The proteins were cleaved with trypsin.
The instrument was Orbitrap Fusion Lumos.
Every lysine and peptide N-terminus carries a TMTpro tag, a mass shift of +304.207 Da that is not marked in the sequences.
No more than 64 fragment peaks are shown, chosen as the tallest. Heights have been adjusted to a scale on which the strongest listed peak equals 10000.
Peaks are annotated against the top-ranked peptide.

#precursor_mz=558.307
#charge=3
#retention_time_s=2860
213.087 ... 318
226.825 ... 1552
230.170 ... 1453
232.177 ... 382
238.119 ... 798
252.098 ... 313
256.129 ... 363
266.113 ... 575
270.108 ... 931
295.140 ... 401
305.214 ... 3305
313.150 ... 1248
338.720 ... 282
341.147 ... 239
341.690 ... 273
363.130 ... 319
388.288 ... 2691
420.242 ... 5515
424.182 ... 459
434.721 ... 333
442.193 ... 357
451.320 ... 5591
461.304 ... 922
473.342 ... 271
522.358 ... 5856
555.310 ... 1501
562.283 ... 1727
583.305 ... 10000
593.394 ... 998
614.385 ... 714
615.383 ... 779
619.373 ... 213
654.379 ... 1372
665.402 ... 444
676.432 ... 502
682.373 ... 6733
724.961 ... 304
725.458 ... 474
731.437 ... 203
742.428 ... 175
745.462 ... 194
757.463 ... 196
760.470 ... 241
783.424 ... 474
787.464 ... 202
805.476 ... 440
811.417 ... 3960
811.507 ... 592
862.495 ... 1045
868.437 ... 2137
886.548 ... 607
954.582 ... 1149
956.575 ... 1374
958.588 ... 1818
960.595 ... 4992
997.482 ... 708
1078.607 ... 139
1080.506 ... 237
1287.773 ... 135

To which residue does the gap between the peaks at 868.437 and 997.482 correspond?
The separation is 129.045, consistent with glutamate (E) at residue mass 129.043.

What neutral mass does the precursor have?
In daltons, 1671.899, from (m/z − 1.00728) × 3.

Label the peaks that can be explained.
451.320 → y1
522.358 → y2
593.394 → y3
676.432 → y4
338.720 → y4²⁺
805.476 → y5
862.495 → y6
420.242 → b1
583.305 → b2
682.373 → b3
811.417 → b4
868.437 → b5
997.482 → b6
787.464 → y5-H2O
555.310 → a2
654.379 → a3
783.424 → a4
213.087 → internal-ET[Dehydrated]
252.098 → internal-GET[Dehydrated]-H2O
270.108 → internal-GET[Dehydrated]
341.147 → internal-GET[Dehydrated]A
305.214 → whole tag

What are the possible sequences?
DYVEGET[Dehydrated]AAK
Certainty: good
Alternatives: none

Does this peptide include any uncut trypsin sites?
The peptide contains none.

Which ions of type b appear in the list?
b1, b2, b3, b4, b5 and b6.

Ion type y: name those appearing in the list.
y1, y2, y3, y4, y5 and y6.

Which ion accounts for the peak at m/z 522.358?
Ion y2 is the peak at m/z 522.358: the last 2 residues (AK), charge 1+.